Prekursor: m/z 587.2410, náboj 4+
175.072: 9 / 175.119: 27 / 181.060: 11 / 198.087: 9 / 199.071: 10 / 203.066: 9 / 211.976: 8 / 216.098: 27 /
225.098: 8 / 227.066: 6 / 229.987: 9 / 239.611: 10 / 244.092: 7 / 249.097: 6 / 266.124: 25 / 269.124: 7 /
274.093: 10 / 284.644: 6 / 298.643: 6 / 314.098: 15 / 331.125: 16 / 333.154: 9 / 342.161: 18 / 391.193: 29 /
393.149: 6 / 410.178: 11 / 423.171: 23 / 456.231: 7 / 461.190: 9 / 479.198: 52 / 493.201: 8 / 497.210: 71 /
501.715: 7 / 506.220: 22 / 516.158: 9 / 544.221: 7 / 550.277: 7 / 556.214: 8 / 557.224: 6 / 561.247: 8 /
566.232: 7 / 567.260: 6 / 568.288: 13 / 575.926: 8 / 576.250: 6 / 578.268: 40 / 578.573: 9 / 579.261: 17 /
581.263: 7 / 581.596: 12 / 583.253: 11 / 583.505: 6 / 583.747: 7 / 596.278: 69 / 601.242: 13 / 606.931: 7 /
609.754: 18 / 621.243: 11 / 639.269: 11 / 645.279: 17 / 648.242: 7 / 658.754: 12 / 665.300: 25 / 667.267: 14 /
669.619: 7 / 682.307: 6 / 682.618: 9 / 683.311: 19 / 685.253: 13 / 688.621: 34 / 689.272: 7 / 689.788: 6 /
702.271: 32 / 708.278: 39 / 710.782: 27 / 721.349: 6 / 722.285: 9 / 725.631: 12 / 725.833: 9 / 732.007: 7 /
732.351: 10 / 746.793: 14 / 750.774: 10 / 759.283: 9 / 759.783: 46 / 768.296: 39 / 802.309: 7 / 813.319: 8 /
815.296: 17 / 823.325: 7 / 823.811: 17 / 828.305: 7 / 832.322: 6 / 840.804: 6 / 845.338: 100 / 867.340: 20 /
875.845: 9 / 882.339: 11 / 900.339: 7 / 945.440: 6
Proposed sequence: HQGSSVSQDSDSER(cit)HSDDSER 90%
Elemental formula: C88H136N32O44
Calculated monoisotopic mass: 2344.9388 Da
Mass error: -1.7 ppm
Backbone bonds with an ion: 17 of 20
From protein: Filaggrin (FLG, P20930)
Species: Homo sapiens
Annotation: 175.07 is int(SS), 175.12 is y1, 198.09 is int(SQ-H2O), 203.07 is int(DS), 216.10 is int(SQ), 225.10 is int(HS), 244.09 is int(QD), 249.10 is b2-NH3, 266.12 is b2, 298.64 is b6^2, 331.13 is int(SQD), 333.15 is b7-H2O^2, 342.16 is b7^2, 391.19 is y3, 393.15 is b4-NH3, 410.18 is b4, 423.17 is y7^2, 479.20 is b5-H2O, 493.20 is y8-NH3^2, 497.21 is b5, 501.72 is y8^2, 506.22 is y4, 556.21 is b11-NH3^2, 566.23 is y9^2, 578.27 is b6-H2O, 596.28 is b6, 601.24 is y10-NH3^2, 609.75 is y10^2, 621.24 is y5, 658.75 is y11-NH3^2, 665.30 is b7-H2O, 667.27 is y11^2, 683.31 is b7, 702.27 is y12-NH3^2, 708.28 is y6, 710.78 is y12^2, 759.28 is y13-H2O^2, 759.78 is y13-NH3^2, 768.30 is y13^2, 823.33 is y14-H2O^2, 823.81 is y14-NH3^2, 828.31 is y7-NH3, 832.32 is y14^2, 845.34 is y7, 875.85 is y15^2

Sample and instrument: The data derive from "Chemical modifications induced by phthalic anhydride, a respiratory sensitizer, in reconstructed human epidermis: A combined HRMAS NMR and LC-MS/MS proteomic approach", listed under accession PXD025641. Derived from Homo sapiens. Experimental condition: material: reconstructed human epidermis. The digestion used trypsin. The mass spectrometer was Q Exactive HF.